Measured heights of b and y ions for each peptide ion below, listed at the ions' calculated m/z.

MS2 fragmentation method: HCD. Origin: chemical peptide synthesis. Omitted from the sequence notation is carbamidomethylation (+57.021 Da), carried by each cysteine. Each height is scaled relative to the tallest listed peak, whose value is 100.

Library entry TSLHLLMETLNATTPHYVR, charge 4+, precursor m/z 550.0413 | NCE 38
175.1190(17.00%) = y1,
189.0870(3.00%) = b2,
274.1874(7.00%) = y2,
287.6584(16.00%) = y4++,
336.1848(39.99%) = y5++,
386.7086(5.00%) = y6++,
437.2507(23.00%) = y3,
439.2299(30.00%) = b4,
472.7511(5.00%) = y8++,
529.7725(5.00%) = y9++,
552.3140(38.99%) = b5,
574.3096(17.00%) = y4,
665.3981(34.01%) = b6,
671.3624(100.00%) = y5,
772.4100(28.00%) = y6,
796.4386(13.00%) = b7,
873.4577(34.01%) = y7,
925.4811(9.00%) = b8,
944.4948(14.00%) = y8,
1026.5288(4.00%) = b9,
1058.5377(13.00%) = y9

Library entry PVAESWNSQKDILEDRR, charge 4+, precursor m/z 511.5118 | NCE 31
166.1137(27.00%) = y2++,
175.1190(24.00%) = y1,
197.1284(35.01%) = b2,
223.6271(13.00%) = y3++,
268.1656(11.00%) = b3,
331.2201(17.00%) = y2,
397.2082(9.00%) = b4,
401.2325(27.00%) = y6++,
420.5616(9.00%) = y10+++,
458.5759(6.00%) = y11+++,
458.7460(11.00%) = y7++,
484.2402(9.00%) = b5,
520.6024(11.00%) = y12+++,
522.7935(15.00%) = y8++,
549.6130(43.99%) = y13+++,
586.8228(11.00%) = y9++,
592.6272(18.01%) = y14+++,
616.3063(100.00%) = y15+++,
630.3387(43.99%) = y10++,
649.3290(24.00%) = y16+++,
687.3602(50.00%) = y11++,
688.3737(18.99%) = y5,
780.3999(23.00%) = y12++,
823.9159(52.00%) = y13++,
888.4372(16.00%) = y14++,
923.9557(12.00%) = y15++

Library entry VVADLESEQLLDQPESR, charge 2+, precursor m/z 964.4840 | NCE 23
175.1190(4.00%) = y1,
199.1441(5.00%) = b2,
262.1510(8.00%) = y2,
270.1812(2.00%) = b3,
385.2082(7.00%) = b4,
391.1936(2.00%) = y3,
488.2463(100.00%) = y4,
498.2922(9.00%) = b5,
616.3049(32.01%) = y5,
627.3348(16.00%) = b6,
714.3668(5.00%) = b7,
731.3318(49.00%) = y6,
772.3835(2.00%) = y13++,
829.8970(3.00%) = y14++,
843.4094(10.00%) = b8,
844.4159(37.99%) = y7,
865.4156(10.00%) = y15++,
957.5000(20.00%) = y8,
971.4680(16.00%) = b9,
1084.5521(27.00%) = b10,
1085.5586(23.00%) = y9,
1197.6361(21.00%) = b11,
1214.6012(8.00%) = y10,
1301.6332(18.99%) = y11,
1312.6631(13.00%) = b12,
1430.6758(9.00%) = y12,
1440.7217(22.00%) = b13,
1543.7599(2.00%) = y13

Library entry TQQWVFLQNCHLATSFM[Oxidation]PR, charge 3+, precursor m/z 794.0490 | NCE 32
175.1190(13.00%) = y1,
230.1135(100.00%) = b2,
272.1717(18.99%) = y2,
358.1721(48.00%) = b3,
419.2071(3.00%) = y3,
538.2713(4.00%) = y9++,
544.2514(25.00%) = b4,
643.3198(13.00%) = b5,
653.3076(16.00%) = y5,
675.3081(9.00%) = y11++,
739.3374(13.00%) = y12++,
754.3552(28.00%) = y6,
795.8794(26.00%) = y13++,
825.3923(35.01%) = y7,
869.4136(62.99%) = y14++,
918.9478(32.01%) = y15++,
938.4764(26.00%) = y8,
1011.9875(23.00%) = y16++,
1075.5353(13.00%) = y9,
1076.0167(10.00%) = y17++,
1235.5659(4.00%) = y10,
1349.6089(9.00%) = y11

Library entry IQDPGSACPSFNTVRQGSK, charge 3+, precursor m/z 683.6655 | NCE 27
147.1128(1.00%) = y1,
242.1499(15.00%) = b2,
357.1768(14.00%) = b3,
575.3260(2.00%) = y5,
610.8228(5.00%) = y11++,
690.8381(5.00%) = y12++,
726.3566(4.00%) = y13++,
769.8726(3.00%) = y14++,
798.3834(9.00%) = y15++,
846.9097(100.00%) = y16++,
889.4850(2.00%) = y8,
904.4232(46.00%) = y17++,
968.4525(3.00%) = y18++,
1220.6382(9.00%) = y11,
1380.6688(3.00%) = y12

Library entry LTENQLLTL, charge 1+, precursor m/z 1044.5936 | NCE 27
458.2245(75.49%) = b4,
586.2831(34.69%) = b5,
699.3672(57.13%) = b6,
812.4512(46.95%) = b7,
913.4989(100.00%) = b8